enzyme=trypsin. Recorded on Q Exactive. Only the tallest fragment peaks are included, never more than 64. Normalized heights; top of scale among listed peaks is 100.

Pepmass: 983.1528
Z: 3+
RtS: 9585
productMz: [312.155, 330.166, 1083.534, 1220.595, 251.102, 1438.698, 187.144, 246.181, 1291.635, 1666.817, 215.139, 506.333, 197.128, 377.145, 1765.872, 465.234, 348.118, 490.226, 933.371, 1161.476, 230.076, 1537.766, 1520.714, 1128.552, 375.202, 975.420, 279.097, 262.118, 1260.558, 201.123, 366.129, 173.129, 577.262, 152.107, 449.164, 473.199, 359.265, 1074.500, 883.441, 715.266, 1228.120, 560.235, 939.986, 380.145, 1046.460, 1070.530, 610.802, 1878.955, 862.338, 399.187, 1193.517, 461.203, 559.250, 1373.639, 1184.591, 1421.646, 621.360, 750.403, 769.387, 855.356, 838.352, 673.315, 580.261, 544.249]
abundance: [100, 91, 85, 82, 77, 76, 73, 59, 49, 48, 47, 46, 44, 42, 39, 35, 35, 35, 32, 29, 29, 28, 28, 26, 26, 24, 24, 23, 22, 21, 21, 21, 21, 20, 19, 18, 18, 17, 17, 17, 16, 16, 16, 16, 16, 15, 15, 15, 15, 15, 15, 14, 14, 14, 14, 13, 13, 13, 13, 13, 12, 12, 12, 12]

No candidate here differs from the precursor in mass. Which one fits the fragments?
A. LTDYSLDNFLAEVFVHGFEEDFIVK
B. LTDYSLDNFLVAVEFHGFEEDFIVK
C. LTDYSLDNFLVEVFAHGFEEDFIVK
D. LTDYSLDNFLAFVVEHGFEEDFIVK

LTDYSLDNFLVEVFAHGFEEDFIVK, listed as C.

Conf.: 99%
Fragment ions:
| m/z | ion |
|---|---|
| 312.155 | b3-H2O+ |
| 330.166 | b3+ |
| 1083.534 | y9+ |
| 1220.595 | y10+ |
| 251.102 | YS internal |
| 1438.698 | y12+ |
| 187.144 | a2+ |
| 246.181 | y2+ |
| 1291.635 | y11+ |
| 1666.817 | y14+ |
| 215.139 | b2+ |
| 506.333 | y4+ |
| 197.128 | b2-H2O+ |
| 377.145 | DNF internal |
| 1765.872 | y15+ |
| 348.118 | DYS-H2O internal |
| 490.226 | LDNF internal |
| 230.076 | DN internal |
| 1537.766 | y13+ |
| 375.202 | NFL internal |
| 279.097 | DY internal |
| 262.118 | NF internal |
| 201.123 | SL internal |
| 366.129 | DYS internal |
| 173.129 | SL-CO internal |
| 359.265 | y3+ |
| 883.441 | y15++ |
| 1228.120 | y21++ |
| 939.986 | y16++ |
| 380.145 | TDY internal |
| 1070.530 | y18++ |
| 610.802 | y10++ |
| 1878.955 | y16+ |
| 1184.591 | y20++ |
| 621.360 | y5+ |
| 750.403 | y6+ |
| 769.387 | y13++ |
| 580.261 | b5+ |